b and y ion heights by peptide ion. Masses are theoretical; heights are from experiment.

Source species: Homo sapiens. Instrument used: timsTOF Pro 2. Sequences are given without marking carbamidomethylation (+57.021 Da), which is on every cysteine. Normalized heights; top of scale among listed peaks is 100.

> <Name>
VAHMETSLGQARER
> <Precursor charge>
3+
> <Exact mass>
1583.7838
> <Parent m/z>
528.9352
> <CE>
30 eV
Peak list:
304.162 : 3% (y2+), 308.172 : 14% (b3+),
358.694 : 8% (y6++), 415.236 : 7% (y7++),
435.213 : 10% (b8++), 439.212 : 3% (b4+),
458.752 : 7% (y8++), 509.275 : 48% (y9++),
531.300 : 7% (y4+), 568.255 : 3% (b5+),
573.797 : 66% (y10++), 639.317 : 100% (y11++),
659.358 : 12% (y5+), 707.846 : 26% (y12++),
716.380 : 7% (y6+), 743.365 : 28% (y13++),
756.334 : 6% (b7+), 829.464 : 14% (y7+),
869.419 : 7% (b8+), 916.496 : 8% (y8+),
1017.544 : 11% (y9+), 1146.586 : 10% (y10+),
1277.627 : 12% (y11+)
//

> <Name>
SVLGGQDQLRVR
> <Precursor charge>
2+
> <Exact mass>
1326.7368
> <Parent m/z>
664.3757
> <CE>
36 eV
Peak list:
300.192 : 39% (b3+), 414.235 : 41% (b5+),
657.320 : 100% (b7+), 671.431 : 68% (y5+),
786.458 : 25% (y6+), 1028.560 : 73% (y9+),
1141.644 : 20% (y10+), 1153.632 : 21% (b11+)
//

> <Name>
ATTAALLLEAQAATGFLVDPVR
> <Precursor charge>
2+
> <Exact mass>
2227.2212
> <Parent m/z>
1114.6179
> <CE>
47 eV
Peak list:
371.240 : 64% (y3+), 416.214 : 33% (b5+),
486.267 : 77% (y4+), 529.298 : 43% (b6+),
585.336 : 77% (y5+), 642.382 : 47% (b7+),
698.420 : 65% (y6+), 755.466 : 87% (b8+),
845.488 : 26% (y7+), 884.509 : 80% (b9+),
902.509 : 100% (y8+), 955.546 : 44% (b10+),
1003.557 : 10% (y9+), 1074.594 : 45% (y10+),
1083.604 : 25% (b11+), 1145.631 : 46% (y11+),
1154.642 : 42% (b12+), 1225.679 : 47% (b13+),
1273.690 : 27% (y12+), 1326.726 : 39% (b14+),
1344.727 : 25% (y13+), 1473.770 : 22% (y14+),
1530.816 : 10% (b16+), 1586.854 : 25% (y15+),
1699.938 : 25% (y16+)
//

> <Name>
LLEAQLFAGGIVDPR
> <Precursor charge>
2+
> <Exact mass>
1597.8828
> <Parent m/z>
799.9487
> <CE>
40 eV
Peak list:
272.172 : 100% (y2+), 356.218 : 75% (b3+),
387.199 : 22% (y3+), 427.255 : 16% (b4+),
486.267 : 34% (y4+), 555.314 : 23% (b5+),
599.351 : 26% (y5+), 656.373 : 35% (y6+),
668.398 : 24% (b6+), 713.394 : 46% (y7+),
784.431 : 77% (y8+), 931.500 : 67% (y9+),
1000.546 : 52% (b10+), 1044.584 : 46% (y10+),
1113.630 : 14% (b11+), 1172.642 : 46% (y11+),
1243.679 : 12% (y12+), 1372.722 : 11% (y13+)
//

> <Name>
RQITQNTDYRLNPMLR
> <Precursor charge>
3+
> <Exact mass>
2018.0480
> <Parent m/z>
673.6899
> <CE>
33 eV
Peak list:
421.728 : 20% (b7++), 499.299 : 40% (b4+),
516.296 : 30% (y4+), 531.797 : 100% (y8++),
560.773 : 34% (b9++), 589.311 : 26% (y9++),
627.357 : 19% (b5+), 630.339 : 23% (y5+),
638.823 : 15% (b10++), 743.423 : 30% (y6+),
752.387 : 38% (b12++), 842.448 : 30% (b7+),
866.433 : 17% (b14++), 867.951 : 19% (y14++),
957.475 : 76% (b8+), 1120.538 : 7% (b9+)
//

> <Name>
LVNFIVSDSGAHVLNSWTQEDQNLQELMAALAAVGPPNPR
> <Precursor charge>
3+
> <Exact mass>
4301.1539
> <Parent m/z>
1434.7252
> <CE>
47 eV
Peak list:
580.320 : 100% (y5+), 637.342 : 32% (y6+),
736.410 : 38% (y7+), 807.447 : 28% (y8+),
878.484 : 28% (y9+), 975.515 : 48% (b9+),
991.568 : 10% (y10+), 1062.605 : 11% (y11+),
1133.643 : 23% (y12+), 1334.654 : 11% (b24++),
1585.267 : 24% (b28++), 1656.304 : 10% (b30++)
//